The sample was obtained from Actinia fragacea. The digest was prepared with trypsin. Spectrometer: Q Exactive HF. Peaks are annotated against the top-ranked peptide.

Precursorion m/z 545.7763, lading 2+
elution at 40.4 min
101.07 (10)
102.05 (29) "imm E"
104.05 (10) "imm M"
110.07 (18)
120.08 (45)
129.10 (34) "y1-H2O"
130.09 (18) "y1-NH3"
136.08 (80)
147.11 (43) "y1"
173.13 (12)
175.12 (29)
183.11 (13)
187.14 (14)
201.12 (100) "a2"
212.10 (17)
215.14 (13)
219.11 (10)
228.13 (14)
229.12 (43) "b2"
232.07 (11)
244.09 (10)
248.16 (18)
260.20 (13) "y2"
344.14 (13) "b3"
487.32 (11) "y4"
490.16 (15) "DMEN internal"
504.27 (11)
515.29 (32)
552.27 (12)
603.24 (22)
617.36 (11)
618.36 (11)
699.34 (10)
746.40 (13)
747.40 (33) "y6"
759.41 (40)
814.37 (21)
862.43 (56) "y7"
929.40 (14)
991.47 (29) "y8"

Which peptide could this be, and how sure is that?
VEDMENLIK
Estimated probability: 99%
Alternatives: none close

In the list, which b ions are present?
b2 and b3.

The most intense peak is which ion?
m/z: 201.12 | Ion: a2 | Description: the first 2 residues (VE), charge 1+, minus CO